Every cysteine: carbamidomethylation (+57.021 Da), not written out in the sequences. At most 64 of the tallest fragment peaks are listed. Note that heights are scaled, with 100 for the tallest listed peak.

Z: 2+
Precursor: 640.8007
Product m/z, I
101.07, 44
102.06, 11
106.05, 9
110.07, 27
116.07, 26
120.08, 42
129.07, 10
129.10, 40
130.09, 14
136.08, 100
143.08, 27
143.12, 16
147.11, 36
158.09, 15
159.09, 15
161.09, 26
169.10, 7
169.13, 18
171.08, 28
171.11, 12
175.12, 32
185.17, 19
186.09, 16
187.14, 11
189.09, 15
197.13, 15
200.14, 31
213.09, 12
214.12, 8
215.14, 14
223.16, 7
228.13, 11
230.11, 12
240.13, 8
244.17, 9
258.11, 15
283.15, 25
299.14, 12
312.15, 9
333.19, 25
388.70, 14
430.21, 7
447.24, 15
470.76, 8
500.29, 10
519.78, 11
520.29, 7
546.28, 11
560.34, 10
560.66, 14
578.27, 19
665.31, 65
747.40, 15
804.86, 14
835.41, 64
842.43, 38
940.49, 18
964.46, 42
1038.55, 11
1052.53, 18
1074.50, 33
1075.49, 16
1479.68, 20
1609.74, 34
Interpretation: STQEGLSMNWK (99%)
Mods: none
Molecular formula: C54H85N15O19S
Cleavages seen: 8 of 10
Species: Trypanosoma brucei
Order not fixed by the main ion series: S1-T2, G5-L6
Ion assignments: y1 147.11; y2 333.19; y3 447.24; y4 578.27; y5 665.31; y7 835.41; y8 964.46; b2 189.09; y1-H2O 129.10; y1-NH3 130.09; y3-NH3 430.21; y9-H2O 1074.50; y9-NH3 1075.49; b2-H2O 171.08; b3-H2O 299.14; a2 161.09; imm. Q 101.07; imm. E 102.06; imm. W 159.09

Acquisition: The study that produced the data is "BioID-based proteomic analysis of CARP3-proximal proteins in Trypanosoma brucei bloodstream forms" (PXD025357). organism=Trypanosoma brucei. Sample details: material: cells; time: bloodstream form. Proteins were subjected to digestion with trypsin. MS used: Q Exactive. Charge deconvolution was applied to those fragments whose charge was readable.